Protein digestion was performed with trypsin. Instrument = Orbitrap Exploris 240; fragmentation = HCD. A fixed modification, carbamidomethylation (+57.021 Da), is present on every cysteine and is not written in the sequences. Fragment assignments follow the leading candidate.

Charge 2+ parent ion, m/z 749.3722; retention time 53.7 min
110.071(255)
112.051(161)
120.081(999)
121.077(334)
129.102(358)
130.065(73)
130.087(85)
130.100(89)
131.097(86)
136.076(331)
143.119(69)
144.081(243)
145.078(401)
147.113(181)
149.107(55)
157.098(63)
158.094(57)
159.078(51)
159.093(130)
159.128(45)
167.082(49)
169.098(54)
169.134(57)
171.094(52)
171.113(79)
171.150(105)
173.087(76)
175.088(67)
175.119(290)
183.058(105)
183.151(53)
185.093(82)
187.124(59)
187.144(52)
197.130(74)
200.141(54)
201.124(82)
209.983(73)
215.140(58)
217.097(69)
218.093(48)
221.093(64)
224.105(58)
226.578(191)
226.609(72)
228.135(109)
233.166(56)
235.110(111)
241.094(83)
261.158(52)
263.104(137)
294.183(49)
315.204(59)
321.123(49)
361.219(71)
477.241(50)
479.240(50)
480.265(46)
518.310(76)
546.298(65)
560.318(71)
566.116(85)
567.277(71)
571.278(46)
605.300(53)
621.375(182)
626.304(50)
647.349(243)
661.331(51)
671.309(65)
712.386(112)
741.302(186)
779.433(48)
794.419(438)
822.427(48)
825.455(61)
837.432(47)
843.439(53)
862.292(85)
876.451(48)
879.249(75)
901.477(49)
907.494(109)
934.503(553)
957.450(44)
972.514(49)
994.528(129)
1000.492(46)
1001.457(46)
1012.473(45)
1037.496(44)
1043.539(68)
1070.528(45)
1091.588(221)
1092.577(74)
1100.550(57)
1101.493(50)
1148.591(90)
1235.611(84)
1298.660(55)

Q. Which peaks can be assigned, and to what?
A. y1 +R (175.119) | y5 (560.318) | y6 +S (647.349) | y7 +F (794.419) | y8 +L (907.494) | y9 +S (994.528) | y10 +P (1091.588) | y10^2 (546.298) | b2 +FD (263.104) | y1-NH3 (158.094) | a2 (235.110) | Imm-F (120.081)

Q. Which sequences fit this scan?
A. FDSGPSLFSGLQSR (confident)

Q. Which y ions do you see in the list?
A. y1, y5, y6, y7, y8, y9 and y10.